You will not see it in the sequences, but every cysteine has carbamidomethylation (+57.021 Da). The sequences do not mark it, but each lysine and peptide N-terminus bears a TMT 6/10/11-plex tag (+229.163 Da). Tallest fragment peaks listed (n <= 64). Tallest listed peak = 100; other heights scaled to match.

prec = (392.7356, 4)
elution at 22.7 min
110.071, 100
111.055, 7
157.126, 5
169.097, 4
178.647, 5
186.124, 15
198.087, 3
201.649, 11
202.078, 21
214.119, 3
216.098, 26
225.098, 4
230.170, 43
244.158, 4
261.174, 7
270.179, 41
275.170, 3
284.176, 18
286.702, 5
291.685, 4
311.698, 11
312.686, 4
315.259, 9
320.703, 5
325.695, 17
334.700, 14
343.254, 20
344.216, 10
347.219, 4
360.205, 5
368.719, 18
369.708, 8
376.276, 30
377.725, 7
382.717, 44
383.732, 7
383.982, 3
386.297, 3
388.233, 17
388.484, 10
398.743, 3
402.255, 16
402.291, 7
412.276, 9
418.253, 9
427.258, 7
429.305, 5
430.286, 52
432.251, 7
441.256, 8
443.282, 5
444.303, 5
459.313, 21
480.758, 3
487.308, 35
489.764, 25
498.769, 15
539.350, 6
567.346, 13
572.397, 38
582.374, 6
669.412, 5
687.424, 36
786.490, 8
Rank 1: ISHTNVDLT(-18.01)K
Certainty: 90%
Close rivals: none
Modifications: dehydration on T9
Monoisotopic mass: 1566.9135 Da
Error: -0.2 ppm
Intensity explained: 70%
Bond coverage: 9 of 9
Observed mass: 1566.913 Da
Assigned peaks:
110.071, 100 imm(H)
111.055, 7 ?
157.126, 5 ?
169.097, 4 ?
178.647, 5 ?
186.124, 15 internal NV-28
198.087, 3 internal TN-18
201.649, 11 ?
202.078, 21 ?
214.119, 3 internal NV
216.098, 26 internal TN
225.098, 4 internal SH
230.170, 43 intact tag
244.158, 4 ?
261.174, 7 ?
270.179, 41 ?
275.170, 3 b3-18^2
284.176, 18 b3^2
286.702, 5 y3^2
291.685, 4 ?
311.698, 11 ?
312.686, 4 ?
315.259, 9 a1
320.703, 5 ?
325.695, 17 b4-18^2
334.700, 14 b4^2
343.254, 20 b1
344.216, 10 y4^2
347.219, 4 ?
360.205, 5 ?
368.719, 18 ?
369.708, 8 ?
376.276, 30 y1
377.725, 7 ?
382.717, 44 b5-18^2
383.732, 7 ?
383.982, 3 ?
386.297, 3 ?
388.233, 17 precursor-18^4
388.484, 10 precursor-18^4+i
398.743, 3 ?
402.255, 16 ?
402.291, 7 a2
412.276, 9 b2-18
418.253, 9 ?
427.258, 7 ?
429.305, 5 ?
430.286, 52 b2
432.251, 7 b6-18^2
441.256, 8 b6^2
443.282, 5 ?
444.303, 5 ?
459.313, 21 y2
480.758, 3 ?
487.308, 35 ?
489.764, 25 b7-18^2
498.769, 15 b7^2
539.350, 6 a3
567.346, 13 b3
572.397, 38 y3
582.374, 6 ?
669.412, 5 y4-18
687.424, 36 y4
786.490, 8 y5

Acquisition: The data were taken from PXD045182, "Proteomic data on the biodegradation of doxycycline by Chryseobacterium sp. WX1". The sample under study is from Chryseobacterium sp. P567. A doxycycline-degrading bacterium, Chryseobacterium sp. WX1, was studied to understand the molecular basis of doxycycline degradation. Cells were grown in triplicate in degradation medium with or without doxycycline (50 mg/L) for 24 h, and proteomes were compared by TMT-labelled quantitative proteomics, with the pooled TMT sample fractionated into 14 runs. Conditions of this sample: strain: WX1; material: cells; time: 24 h; medium: doxycycline degradation medium. The protein sample was treated with trypsin for digestion. For these measurements the instrument was Orbitrap Exploris 480 and fragmentation was done by HCD.